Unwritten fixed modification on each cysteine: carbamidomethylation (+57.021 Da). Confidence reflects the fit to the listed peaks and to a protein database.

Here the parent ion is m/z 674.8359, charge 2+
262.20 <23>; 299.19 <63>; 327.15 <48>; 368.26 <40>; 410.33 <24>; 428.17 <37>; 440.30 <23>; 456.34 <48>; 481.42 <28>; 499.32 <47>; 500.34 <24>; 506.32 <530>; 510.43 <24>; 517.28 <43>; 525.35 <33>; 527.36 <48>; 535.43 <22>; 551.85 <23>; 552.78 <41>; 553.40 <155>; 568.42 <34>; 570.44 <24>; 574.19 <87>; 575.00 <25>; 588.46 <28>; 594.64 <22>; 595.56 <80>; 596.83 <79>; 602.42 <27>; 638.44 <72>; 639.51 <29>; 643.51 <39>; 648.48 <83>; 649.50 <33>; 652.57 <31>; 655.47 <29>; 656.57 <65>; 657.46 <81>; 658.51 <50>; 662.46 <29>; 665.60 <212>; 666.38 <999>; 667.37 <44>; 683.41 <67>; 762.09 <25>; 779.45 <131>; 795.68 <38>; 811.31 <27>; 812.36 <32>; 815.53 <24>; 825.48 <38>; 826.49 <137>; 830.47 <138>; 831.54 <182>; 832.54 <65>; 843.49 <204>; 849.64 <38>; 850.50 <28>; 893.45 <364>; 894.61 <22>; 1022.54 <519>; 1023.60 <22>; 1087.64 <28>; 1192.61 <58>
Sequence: GVGIENICPFSR
Reliability: confident
Chemical formula: C58H93N17O18S | Precursor mass error: -2.4 ppm | Bond coverage: 8 of 11 | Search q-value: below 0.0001
What each peak is:
262.20  y2
506.32  y4
779.45  y6
893.45  y7
1022.54  y8
568.42  y9^2
1192.61  y10
596.83  y10^2
327.15  b4
456.34  b5
570.44  b6
683.41  b7
843.49  b8
1087.64  b10
648.48  y5-H2O
553.40  b6-NH3
825.48  b8-H2O
826.49  b8-NH3
299.19  a4
655.47  a7
649.50  y5-H2O 13C
894.61  y7 13C
1023.60  y8 13C

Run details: Biological source: Staphylococcus aureus subsp. aureus str. Newman. Experimental condition: strain: Newman; material: cells; medium: chemically defined medium without methionine; treatment: methionine addition after methionine deprivation; dose: 10 mM methionine; time: 60 min after methionine addition; method: Orbitrap Elite, label-free. Peptides were generated by digestion with trypsin. The data were collected using CID fragmentation. Fragment m/z values are accurate only to about 0.5.